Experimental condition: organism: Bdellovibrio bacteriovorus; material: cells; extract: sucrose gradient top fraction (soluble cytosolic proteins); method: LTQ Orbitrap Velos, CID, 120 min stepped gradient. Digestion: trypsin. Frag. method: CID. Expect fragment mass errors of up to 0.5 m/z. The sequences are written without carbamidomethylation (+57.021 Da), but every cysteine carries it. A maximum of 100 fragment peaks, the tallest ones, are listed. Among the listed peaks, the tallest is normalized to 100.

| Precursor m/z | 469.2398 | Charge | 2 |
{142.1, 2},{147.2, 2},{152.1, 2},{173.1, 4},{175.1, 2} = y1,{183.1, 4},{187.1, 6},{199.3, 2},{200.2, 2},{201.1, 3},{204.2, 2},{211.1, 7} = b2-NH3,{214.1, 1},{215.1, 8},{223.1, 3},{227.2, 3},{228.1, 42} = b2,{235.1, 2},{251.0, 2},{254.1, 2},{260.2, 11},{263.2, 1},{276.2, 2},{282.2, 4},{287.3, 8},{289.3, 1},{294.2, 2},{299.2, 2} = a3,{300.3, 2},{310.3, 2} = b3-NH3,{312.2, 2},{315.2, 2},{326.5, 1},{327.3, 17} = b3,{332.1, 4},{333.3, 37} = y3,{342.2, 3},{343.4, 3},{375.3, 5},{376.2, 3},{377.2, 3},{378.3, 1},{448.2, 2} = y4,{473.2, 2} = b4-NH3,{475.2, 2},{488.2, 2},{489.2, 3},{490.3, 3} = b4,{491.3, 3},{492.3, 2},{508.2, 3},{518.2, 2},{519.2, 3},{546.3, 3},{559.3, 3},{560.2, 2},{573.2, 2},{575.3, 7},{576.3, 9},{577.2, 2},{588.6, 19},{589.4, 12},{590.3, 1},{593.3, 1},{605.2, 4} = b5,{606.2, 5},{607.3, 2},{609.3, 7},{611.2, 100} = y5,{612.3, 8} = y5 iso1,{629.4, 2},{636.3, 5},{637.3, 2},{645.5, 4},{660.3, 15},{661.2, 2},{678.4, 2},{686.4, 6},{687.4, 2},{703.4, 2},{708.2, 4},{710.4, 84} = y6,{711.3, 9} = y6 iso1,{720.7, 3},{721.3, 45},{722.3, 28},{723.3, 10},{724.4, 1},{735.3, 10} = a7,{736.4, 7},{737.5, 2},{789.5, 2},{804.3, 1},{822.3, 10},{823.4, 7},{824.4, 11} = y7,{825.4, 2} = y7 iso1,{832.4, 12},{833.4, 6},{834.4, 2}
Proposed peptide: LNVYDGTR (99%)
Elemental formula: C40H64N12O14
Calculated monoisotopic mass: 936.4665 Da
Precursor error: -1.5 ppm
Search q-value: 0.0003
Neutral mass: 936.465 Da
Order taken from the database: G6-T7